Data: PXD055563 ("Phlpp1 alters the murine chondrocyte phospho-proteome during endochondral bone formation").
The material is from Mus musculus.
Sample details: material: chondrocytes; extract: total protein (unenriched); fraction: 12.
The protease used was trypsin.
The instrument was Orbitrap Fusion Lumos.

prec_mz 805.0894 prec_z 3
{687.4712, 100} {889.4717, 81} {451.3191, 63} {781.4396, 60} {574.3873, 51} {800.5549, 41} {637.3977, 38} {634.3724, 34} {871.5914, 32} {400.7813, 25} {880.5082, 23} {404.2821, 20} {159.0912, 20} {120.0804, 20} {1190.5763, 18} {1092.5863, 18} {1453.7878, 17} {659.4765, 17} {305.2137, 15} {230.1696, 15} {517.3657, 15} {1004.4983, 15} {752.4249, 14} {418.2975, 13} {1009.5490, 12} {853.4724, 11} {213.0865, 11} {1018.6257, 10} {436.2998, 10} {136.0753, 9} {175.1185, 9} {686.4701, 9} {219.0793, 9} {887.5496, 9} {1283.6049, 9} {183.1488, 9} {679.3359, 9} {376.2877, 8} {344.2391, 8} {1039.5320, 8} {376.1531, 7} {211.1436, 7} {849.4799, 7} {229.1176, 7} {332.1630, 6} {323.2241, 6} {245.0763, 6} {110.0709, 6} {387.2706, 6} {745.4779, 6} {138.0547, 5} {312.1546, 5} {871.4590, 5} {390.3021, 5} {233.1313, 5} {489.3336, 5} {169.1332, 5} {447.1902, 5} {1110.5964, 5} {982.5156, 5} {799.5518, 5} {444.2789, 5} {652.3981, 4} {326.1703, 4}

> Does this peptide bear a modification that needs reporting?
Yes, it bears a TMTpro tag on the N-terminus.

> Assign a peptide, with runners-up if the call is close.
* [+304.2071]-LTDFVETIWDPLSTSQTR [secure]

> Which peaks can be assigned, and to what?
y8 = 889.4717, b4 = 781.4396, b3 = 634.3724, b5 = 880.5082, imm(W) = 159.0912, imm(F) = 120.0804, y10 = 1190.5763, b7-H2O = 1092.5863, intact tag = 305.2137, y9 = 1004.4983, b1 = 418.2975, b6 = 1009.5490, y1 = 175.1185, y6 = 679.3359, y8-H2O = 871.4590, a1 = 390.3021, b7 = 1110.5964, int DPL = 326.1703
Likely interfering peptide: [+304.2071]-VLGILAM[+15.9949]IDEGETDWK[+304.2071]/3 at m/z 805.44, with y1 = 451.3191, b2 = 517.3657, b3 = 574.3873, y2 = 637.3977, b4 = 687.4712, y3 = 752.4249, b5 = 800.5549, y4 = 853.4724, b6 = 871.5914, y5 = 982.5156, b7 = 1018.6257, y6 = 1039.5320, y8 = 1283.6049